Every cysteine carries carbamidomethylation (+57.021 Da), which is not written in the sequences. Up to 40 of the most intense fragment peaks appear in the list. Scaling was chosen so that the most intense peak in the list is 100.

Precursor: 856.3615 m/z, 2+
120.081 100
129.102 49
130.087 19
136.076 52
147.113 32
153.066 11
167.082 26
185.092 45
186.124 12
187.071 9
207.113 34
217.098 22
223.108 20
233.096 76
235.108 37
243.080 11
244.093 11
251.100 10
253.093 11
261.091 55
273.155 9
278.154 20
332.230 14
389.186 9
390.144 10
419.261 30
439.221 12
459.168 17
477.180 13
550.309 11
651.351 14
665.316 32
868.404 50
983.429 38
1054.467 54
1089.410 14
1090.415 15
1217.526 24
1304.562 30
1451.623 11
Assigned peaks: 147.113 (y1 +K), 332.230 (y3 +GK), 419.261 (y4 +S), 651.351 (y6 +TM), 868.404 (y8 +GC), 983.429 (y9 +D), 1054.467 (y10 +A), 1217.526 (y11 +Y), 1304.562 (y12 +S), 1451.623 (y13 +F), 261.091 (b2 +EM), 129.102 (y1-H2O), 130.087 (y1-NH3), 243.080 (b2-H2O), 390.144 (b3-H2O), 477.180 (b4-H2O), 233.096 (a2), 186.124 (int(GK)), 187.071 (int(AD)), 207.113 (int(FS-CO)), 217.098 (int(FS-H2O)), 223.108 (int(SY-CO)), 235.108 (int(FS)), 244.093 (int(ADG)), 251.100 (int(SY)), 273.155 (int(SGK)), 120.081 (Imm-F), 136.076 (Imm-Y)
Ranked matches:
1. EMFSYADGCTMSGKK	confident, 99%
PTMs: only the fixed ones
Formula: C71H110N18O25S3
Calculated monoisotopic mass: 1710.7052 Da
Intensity explained: 79%
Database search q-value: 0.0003
Neutral mass: 1710.708 Da

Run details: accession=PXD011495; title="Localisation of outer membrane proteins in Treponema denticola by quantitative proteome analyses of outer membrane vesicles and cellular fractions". The sample material stems from Treponema denticola ATCC 35405. Digested with trypsin. The mass spectrometer used was Q Exactive, with HCD as the fragmentation method.